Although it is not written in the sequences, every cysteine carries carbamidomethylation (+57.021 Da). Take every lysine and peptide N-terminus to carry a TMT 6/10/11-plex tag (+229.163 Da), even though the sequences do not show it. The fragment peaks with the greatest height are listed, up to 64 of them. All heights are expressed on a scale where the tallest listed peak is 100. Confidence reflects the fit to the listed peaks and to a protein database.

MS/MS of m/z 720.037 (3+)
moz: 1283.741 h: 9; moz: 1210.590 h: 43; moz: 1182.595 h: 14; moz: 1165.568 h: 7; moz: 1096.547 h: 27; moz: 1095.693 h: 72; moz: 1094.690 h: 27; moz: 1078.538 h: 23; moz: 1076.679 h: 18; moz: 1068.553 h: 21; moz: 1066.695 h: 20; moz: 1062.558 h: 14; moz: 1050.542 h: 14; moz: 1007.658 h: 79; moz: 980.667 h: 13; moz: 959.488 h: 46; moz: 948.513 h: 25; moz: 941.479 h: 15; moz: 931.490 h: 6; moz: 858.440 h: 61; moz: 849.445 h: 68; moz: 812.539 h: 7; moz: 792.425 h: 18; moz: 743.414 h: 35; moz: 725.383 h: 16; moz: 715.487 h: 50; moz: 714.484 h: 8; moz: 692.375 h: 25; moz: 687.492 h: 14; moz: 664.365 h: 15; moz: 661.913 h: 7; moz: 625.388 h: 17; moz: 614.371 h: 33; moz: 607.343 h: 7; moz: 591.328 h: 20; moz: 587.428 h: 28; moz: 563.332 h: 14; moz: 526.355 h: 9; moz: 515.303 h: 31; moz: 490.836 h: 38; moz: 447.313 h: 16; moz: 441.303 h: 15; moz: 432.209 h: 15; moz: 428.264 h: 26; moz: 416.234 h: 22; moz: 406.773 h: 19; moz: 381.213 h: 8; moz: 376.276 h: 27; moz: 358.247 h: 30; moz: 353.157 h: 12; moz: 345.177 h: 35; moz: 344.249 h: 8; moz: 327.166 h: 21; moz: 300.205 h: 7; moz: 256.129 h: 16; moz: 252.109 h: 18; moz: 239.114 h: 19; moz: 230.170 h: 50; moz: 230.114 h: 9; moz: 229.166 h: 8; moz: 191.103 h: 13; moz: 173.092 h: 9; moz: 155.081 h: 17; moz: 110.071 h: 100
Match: GEVVEN[Deamidated]THNVGAGGCAK
ID confidence: 99%
Elemental formula: C84[13C]8H150N24[15N]2O31S
Calculated monoisotopic mass: 2157.0890 Da
Intensity explained: 50%
Backbone bonds with an ion: 14 of 16
Protein's organism: Homo sapiens
What each peak is: 110.071 [immonium H] | 230.170 [cleaved tag] | 239.114 [int TH] | 252.109 [int HN] | 353.157 [int THN] | 376.276 [y1] | 416.234 [b2] | 447.313 [y2] | 515.303 [b3] | 607.343 [y3] | 614.371 [b4] | 664.365 [y4] | 743.414 [b5] | 792.425 [y6] | 849.445 [y7] | 858.440 [b6] | 931.490 [y8-NH3] | 941.479 [b7-H2O] | 948.513 [y8] | 959.488 [b7] | 1062.558 [y9] | 1068.553 [a8] | 1078.538 [b8-H2O] | 1096.547 [b8] | 1182.595 [y10-NH3] | 1210.590 [b9]

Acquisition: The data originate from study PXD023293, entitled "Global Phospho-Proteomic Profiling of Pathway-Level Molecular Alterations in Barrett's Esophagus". The analysed material came from Homo sapiens. Conditions of this sample: material: esophageal biopsy; multiplexed: Barrett's esophagus, paired adjacent normal and non-Barrett's control biopsies. The peptides result from digestion with trypsin. Measurements were performed with Q Exactive HF-X as the instrument. The software merged each recognised isotope cluster into one peak at charge 1.